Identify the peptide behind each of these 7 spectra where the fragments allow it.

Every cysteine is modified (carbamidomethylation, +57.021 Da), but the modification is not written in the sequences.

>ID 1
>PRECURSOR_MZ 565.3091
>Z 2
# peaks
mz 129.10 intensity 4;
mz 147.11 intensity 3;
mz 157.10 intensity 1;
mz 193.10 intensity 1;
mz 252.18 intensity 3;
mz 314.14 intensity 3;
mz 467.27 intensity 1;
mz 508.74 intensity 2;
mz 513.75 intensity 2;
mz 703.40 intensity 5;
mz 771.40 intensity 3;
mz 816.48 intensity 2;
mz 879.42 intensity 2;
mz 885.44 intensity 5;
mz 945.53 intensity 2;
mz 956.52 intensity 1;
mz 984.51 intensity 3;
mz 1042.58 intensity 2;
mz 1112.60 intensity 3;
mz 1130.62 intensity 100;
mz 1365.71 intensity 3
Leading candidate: SPEIHVTNPK[Label:13C(6)15N(2)]
P(correct): 90%
Formula: C43[13C]6H80N12[15N]2O16
Mass error: +1.6 ppm
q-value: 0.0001
Neutral mass: 1128.604 Da
Explained peaks:
* 157.10 = a2
* 252.18 = y2
* 314.14 = b3
* 467.27 = y4
* 703.40 = y6
* 816.48 = y7
* 945.53 = y8
* 1042.58 = y9

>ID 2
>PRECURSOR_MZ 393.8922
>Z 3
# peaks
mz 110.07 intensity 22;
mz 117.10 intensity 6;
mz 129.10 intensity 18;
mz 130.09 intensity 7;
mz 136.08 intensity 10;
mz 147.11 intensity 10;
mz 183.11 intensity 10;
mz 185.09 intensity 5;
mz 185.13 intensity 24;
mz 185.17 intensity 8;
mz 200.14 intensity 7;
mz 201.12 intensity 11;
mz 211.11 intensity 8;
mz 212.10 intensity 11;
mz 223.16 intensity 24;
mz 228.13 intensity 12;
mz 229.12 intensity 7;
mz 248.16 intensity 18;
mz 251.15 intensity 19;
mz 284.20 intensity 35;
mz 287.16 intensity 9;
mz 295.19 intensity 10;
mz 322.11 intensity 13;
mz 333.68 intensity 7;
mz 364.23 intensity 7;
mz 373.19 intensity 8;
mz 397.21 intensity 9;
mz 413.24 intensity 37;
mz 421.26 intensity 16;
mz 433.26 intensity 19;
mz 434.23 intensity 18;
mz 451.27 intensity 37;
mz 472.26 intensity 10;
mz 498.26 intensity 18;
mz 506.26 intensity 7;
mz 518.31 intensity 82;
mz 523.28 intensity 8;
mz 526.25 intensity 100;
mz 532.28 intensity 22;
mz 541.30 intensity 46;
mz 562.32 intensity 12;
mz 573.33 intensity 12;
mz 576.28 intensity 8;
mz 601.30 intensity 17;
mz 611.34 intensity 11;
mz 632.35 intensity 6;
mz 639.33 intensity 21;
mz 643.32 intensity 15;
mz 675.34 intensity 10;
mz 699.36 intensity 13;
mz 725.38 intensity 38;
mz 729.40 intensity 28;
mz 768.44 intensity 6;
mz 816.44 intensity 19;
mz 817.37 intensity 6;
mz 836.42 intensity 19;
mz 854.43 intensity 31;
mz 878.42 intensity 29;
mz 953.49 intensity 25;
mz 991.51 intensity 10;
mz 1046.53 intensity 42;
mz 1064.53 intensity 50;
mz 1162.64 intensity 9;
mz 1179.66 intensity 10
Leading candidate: HIISPNPHVR[Label:13C(6)15N(4)]
P(correct): 99%
Formula: C46[13C]6H84N14[15N]4O13
Mass error: -0.0 ppm
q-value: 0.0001
Neutral mass: 1178.655 Da
Explained peaks:
* 110.07 = imm. H
* 185.13 = y1
* 223.16 = a2
* 251.15 = b2
* 284.20 = y2
* 364.23 = b3
* 421.26 = y3
* 433.26 = b4-H2O
* 451.27 = b4
* 518.31 = y4
* 632.35 = y5
* 729.40 = y6
* 816.44 = y7
* 1179.66 = parent

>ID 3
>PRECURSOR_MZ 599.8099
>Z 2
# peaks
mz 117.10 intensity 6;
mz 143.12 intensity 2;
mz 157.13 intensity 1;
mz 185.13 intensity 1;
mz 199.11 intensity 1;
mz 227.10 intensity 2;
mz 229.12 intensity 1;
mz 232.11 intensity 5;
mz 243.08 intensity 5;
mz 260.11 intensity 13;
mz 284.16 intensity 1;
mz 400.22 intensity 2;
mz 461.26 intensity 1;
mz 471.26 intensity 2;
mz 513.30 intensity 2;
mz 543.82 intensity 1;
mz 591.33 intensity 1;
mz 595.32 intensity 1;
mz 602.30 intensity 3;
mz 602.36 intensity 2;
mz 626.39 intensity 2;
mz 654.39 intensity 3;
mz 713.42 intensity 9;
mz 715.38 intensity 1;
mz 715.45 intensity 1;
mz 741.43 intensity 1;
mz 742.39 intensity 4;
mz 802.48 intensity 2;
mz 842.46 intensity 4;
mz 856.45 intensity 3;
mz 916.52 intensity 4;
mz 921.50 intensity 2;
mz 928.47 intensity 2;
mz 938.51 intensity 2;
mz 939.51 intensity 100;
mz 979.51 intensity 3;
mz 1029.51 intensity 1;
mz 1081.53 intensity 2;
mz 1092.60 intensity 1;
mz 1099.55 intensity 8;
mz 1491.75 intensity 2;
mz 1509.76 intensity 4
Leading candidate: VCPESLLQSR[Label:13C(6)15N(4)]
P(correct): 99%
Formula: C43[13C]6H85N11[15N]4O17S
Mass error: +0.1 ppm
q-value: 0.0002
Neutral mass: 1197.605 Da
Explained peaks:
* 185.13 = y1
* 199.11 = internal PE-CO
* 227.10 = internal PE
* 232.11 = a2
* 260.11 = b2
* 400.22 = y3
* 461.26 = y8-H2O++
* 513.30 = y4
* 626.39 = y5
* 713.42 = y6
* 842.46 = y7
* 921.50 = y8-H2O
* 939.51 = y8
* 1081.53 = y9-H2O
* 1099.55 = y9

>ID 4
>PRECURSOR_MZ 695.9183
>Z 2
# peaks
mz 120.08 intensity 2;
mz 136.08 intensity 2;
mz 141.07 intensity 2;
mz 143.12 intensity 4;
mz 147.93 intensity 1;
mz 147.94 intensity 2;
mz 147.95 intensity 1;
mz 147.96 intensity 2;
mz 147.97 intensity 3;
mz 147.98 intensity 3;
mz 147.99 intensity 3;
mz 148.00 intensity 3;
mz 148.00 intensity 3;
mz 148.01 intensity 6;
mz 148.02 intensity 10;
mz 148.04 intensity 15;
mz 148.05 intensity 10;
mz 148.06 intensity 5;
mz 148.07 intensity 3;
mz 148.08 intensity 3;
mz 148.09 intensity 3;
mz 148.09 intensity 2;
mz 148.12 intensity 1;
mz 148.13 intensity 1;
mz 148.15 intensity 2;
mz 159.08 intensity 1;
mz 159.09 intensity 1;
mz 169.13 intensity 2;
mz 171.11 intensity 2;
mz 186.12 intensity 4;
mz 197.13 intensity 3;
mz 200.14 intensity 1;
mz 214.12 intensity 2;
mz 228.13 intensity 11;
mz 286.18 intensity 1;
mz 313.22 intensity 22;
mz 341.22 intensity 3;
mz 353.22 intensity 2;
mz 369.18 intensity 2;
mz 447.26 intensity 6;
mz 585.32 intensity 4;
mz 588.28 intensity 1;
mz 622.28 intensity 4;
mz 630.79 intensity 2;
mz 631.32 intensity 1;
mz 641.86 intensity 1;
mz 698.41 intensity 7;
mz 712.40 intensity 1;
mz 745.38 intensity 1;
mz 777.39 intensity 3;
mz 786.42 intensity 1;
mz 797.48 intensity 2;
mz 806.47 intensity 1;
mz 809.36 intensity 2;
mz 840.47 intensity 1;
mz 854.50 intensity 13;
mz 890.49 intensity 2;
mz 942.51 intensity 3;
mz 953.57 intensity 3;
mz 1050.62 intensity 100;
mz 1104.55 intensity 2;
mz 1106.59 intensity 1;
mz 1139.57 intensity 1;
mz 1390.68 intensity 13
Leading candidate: LGGIPVGVIAVETR[Label:13C(6)15N(4)]
P(correct): 99%
Formula: C56[13C]6H109N13[15N]4O18
Mass error: +0.1 ppm
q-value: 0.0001
Neutral mass: 1389.822 Da
Explained peaks:
* 143.12 = a2
* 169.13 = internal PV-CO
* 171.11 = b2
* 197.13 = internal PV
* 200.14 = a3
* 228.13 = b3
* 286.18 = y2
* 313.22 = a4
* 341.22 = b4
* 353.22 = internal PVGV
* 585.32 = y5
* 698.41 = y6
* 797.48 = y7
* 854.50 = y8
* 953.57 = y9
* 1050.62 = y10

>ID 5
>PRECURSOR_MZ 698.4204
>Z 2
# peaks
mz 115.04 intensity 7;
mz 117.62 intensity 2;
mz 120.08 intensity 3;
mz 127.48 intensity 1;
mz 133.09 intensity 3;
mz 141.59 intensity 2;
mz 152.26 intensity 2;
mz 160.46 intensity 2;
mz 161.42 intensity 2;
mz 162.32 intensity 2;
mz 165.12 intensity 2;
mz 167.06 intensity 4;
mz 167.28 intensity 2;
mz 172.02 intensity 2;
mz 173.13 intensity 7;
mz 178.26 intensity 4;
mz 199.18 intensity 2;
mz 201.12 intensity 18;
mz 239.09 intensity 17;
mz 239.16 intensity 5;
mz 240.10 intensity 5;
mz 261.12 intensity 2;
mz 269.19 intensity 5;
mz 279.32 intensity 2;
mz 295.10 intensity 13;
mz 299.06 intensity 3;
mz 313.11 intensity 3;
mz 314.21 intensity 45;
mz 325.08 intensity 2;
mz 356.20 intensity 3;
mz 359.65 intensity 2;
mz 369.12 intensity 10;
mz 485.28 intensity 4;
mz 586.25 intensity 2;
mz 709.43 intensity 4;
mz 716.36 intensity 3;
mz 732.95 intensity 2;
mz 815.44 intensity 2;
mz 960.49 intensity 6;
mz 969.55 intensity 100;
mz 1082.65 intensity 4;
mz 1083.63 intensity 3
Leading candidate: SLLIPYLDNLVK[Label:13C(6)15N(2)]
P(correct): 45%
Neutral mass: 1394.826 Da
Explained peaks:
* 173.13 = a2
* 201.12 = b2
* 261.12 = internal PY
* 314.21 = b3
* 485.28 = y8++
* 709.43 = y6
* 716.36 = internal PYLDNL
* 969.55 = y8

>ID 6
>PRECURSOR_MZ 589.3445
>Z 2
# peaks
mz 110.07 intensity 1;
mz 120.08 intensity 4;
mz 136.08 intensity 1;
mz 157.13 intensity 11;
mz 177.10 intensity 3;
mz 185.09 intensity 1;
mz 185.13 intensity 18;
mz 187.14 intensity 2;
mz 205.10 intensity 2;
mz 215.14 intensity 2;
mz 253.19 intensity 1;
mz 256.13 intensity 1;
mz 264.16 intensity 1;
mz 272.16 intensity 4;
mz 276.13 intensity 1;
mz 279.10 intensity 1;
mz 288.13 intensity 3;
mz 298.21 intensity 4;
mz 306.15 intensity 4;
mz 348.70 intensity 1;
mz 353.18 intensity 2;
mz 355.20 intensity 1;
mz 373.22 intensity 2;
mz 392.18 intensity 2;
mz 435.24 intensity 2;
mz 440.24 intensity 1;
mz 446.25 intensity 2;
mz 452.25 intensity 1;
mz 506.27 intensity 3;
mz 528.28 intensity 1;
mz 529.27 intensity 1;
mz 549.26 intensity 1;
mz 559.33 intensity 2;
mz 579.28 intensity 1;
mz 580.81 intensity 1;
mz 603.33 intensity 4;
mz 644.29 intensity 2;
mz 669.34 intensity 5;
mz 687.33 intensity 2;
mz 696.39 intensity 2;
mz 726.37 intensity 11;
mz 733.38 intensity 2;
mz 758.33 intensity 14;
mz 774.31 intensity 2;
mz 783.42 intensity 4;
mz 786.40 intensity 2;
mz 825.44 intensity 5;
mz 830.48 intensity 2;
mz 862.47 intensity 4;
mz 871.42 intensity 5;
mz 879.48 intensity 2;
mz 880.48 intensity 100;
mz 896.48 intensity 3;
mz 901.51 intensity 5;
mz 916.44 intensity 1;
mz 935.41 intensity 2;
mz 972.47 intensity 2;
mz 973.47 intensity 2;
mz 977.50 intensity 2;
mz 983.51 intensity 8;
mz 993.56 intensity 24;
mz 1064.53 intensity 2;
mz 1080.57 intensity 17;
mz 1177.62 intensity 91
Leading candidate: AIIPSHLAYGK[Label:13C(6)15N(2)]
P(correct): 99%
Formula: C49[13C]6H88N12[15N]2O14
Mass error: -0.2 ppm
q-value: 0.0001
Neutral mass: 1176.674 Da
Explained peaks:
* 110.07 = imm. H
* 136.08 = imm. Y
* 157.13 = a2
* 185.09 = internal PS
* 185.13 = b2
* 298.21 = b3
* 348.70 = y6++
* 435.24 = internal IPSH
* 446.25 = y4
* 506.27 = internal PSHLA
* 559.33 = y5
* 696.39 = y6
* 783.42 = y7
* 862.47 = y8-H2O
* 880.48 = y8
* 993.56 = y9

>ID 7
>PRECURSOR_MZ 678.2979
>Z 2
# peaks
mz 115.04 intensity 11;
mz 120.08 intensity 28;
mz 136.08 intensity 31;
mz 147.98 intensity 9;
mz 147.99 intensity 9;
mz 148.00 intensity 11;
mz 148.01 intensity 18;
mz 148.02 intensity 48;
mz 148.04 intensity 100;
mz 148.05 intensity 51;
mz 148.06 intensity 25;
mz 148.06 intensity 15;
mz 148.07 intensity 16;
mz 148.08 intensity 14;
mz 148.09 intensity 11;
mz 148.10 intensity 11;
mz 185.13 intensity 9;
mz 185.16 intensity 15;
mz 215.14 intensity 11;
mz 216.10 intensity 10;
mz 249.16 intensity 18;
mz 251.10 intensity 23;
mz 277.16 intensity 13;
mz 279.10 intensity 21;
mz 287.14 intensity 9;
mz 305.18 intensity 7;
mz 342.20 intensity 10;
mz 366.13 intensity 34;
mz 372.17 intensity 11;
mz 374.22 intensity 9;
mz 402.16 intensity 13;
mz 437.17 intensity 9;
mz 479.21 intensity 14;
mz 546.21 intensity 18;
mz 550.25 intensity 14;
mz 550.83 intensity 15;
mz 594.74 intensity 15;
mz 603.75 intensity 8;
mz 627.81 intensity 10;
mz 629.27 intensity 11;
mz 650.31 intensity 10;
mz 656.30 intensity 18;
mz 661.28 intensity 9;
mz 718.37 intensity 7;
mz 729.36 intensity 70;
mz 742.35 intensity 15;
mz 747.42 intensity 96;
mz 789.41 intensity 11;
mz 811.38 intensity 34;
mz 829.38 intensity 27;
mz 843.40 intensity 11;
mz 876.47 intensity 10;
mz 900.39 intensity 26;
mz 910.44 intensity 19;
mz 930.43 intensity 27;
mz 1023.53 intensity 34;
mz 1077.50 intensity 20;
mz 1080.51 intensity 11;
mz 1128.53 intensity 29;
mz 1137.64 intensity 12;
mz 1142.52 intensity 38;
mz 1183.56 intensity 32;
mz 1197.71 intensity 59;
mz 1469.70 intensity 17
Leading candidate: DYFSNPGNFER[Label:13C(6)15N(4)]
P(correct): 85%
Formula: C54[13C]6H80N12[15N]4O20
Mass error: -0.4 ppm
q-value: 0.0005
Neutral mass: 1354.581 Da
Explained peaks:
* 120.08 = imm. F
* 136.08 = imm. Y
* 185.13 = y1
* 251.10 = a2
* 279.10 = b2
* 729.36 = y6
* 843.40 = y7
* 930.43 = y8
* 1077.50 = y9

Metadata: Sample source (organism): Homo sapiens. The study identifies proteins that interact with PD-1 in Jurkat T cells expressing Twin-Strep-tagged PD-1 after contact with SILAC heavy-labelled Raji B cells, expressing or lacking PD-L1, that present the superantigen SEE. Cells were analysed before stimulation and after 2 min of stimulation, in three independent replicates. Digestion: trypsin. The data come from Orbitrap Fusion Lumos. Fragments with a clear isotope pattern were recalculated as singly charged ions.